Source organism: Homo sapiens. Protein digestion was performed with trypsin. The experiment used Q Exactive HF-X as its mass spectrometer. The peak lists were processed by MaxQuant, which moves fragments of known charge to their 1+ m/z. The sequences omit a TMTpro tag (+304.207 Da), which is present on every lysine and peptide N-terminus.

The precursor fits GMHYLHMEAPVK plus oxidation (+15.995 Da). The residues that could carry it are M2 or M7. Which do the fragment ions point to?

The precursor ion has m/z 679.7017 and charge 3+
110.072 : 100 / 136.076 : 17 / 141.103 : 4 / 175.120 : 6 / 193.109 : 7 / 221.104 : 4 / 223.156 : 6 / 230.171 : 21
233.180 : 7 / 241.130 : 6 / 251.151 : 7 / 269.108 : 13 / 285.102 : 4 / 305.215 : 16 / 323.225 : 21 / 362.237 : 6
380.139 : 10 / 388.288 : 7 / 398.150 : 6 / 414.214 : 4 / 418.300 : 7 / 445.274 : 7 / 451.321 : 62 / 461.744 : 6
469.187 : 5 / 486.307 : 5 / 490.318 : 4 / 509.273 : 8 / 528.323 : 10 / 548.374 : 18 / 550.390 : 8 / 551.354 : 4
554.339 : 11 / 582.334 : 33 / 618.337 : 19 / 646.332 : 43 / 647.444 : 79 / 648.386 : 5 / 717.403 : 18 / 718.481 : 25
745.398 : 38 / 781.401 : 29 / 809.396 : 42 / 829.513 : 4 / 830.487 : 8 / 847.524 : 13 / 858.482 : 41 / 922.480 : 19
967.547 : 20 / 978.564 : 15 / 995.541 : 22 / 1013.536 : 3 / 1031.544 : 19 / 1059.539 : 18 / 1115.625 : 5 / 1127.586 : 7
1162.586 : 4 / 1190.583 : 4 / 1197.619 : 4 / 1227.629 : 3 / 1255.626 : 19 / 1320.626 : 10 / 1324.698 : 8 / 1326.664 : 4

It sits on M2: GM[Oxidation]HYLHMEAPVK. b3 at 646.332, b4 at 809.396 and b5 at 922.480 can be explained by M2 but not by M7.

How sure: 0.99
Labelled peaks: immonium H at 110.072 | y3 at 647.444 | y1 at 451.321 | b3 at 646.332 | b4 at 809.396 | b5-CH4SO at 858.482 | b4-CH4SO at 745.398 | b3-CH4SO at 582.334 | a4 at 781.401 | y4 at 718.481 | b6-CH4SO at 995.541 | a6 at 1031.544 | b5 at 922.480 | b8-CH4SO at 1255.626 | a3 at 618.337 | b6 at 1059.539 | immonium Y at 136.076 | whole tag at 305.215 | y6 at 978.564 | internal-HM at 269.108 | y5 at 847.524 | internal-HME-H2O at 380.139 | y2 at 550.390 | b2 at 509.273 | b2-CH4SO at 445.274 | internal-LH at 251.151 | internal-LH-CO at 223.156 | internal-HME at 398.150 | b5^2 at 461.744 | b1 at 362.237 | y7 at 1115.625 | internal-HMEA at 469.187 | y5-H2O at 829.513 | internal-HYL at 414.214 | b9-CH4SO at 1326.664 | internal-M[Oxidation]H at 285.102 | b7 at 1190.583 | a7 at 1162.586